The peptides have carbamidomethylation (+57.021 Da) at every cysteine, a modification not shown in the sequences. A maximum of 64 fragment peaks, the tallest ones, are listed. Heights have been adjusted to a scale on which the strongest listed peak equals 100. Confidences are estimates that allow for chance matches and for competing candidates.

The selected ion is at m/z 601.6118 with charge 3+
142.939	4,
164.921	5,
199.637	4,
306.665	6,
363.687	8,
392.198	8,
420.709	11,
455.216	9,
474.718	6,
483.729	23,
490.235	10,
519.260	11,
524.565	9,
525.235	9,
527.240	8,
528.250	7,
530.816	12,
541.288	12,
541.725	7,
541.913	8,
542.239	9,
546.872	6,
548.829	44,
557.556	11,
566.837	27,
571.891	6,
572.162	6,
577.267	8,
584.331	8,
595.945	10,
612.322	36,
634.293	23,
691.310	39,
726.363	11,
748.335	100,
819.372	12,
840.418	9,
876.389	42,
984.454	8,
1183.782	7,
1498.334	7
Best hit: R(+14.02)GGGAAGAGGGGSGAGGGSGGSGGR (confidence 99%)
Monoisotopic mass: 1801.8164 Da
Precursor error: -1.6 ppm
Matched intensity: 66%
Precursor neutral mass: 1801.814 Da
Residues the ladder does not order: R1-G7, G20-R25
Fragment ions:
b8++: 306.67
b10++: 363.69
b11++: 392.20
b12++: 420.71
b13-H2O++: 455.22
b14-H2O++: 483.73
y6: 490.24
b15++: 528.25
b7: 541.29
y7: 577.27
a8: 584.33
prec-NH3+++: 595.95
b8: 612.32
y8: 634.29
y9: 691.31
b10: 726.36
y10: 748.34
y11: 819.37
b12: 840.42
y12: 876.39
b14: 984.45

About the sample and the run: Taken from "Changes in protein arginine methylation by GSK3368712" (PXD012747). Material from Homo sapiens was analysed. Protein digestion was performed with trypsin. Peptides were fragmented with HCD.